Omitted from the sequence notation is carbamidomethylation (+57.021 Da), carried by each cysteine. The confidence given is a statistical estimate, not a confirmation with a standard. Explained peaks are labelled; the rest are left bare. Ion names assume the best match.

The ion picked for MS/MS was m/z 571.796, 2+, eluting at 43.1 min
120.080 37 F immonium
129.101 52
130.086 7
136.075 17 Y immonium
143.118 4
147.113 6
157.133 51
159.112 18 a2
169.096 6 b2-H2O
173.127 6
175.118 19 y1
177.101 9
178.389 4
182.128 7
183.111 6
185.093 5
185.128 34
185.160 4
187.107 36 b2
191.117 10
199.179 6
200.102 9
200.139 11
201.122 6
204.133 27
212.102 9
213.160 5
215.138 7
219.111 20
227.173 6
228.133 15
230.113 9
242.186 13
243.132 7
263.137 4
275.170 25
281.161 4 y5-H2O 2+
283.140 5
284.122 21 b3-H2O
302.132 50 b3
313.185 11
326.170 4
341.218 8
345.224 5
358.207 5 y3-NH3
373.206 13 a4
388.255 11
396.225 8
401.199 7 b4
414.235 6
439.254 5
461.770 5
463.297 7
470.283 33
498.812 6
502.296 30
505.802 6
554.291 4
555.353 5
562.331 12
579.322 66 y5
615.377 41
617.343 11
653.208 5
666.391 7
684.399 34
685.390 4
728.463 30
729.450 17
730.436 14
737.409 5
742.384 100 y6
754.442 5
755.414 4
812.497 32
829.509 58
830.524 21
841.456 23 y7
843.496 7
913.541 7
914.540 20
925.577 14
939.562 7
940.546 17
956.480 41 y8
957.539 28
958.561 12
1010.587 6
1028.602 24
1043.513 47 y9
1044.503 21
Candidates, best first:
1) VSDVYGFLSR, 0.99
PTMs: none; Molecular formula: C52H79N13O16; Monoisotopic mass: 1141.5768 Da; Share of listed intensity explained: 34%; Protein: Mitochondrial-processing peptidase subunit alpha (mppa-1, Q95XN2); Protein positions: 224-233; Neutral mass: 1141.577 Da

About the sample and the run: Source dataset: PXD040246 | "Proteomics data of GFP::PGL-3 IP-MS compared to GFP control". The sample was taken from Caenorhabditis elegans. The sample: material: embryos; treatment: heat stress (26 °C); extract: GFP-Trap immunoprecipitation. Protease used: trypsin. Instrument: Orbitrap Exploris 480; fragmentation: HCD.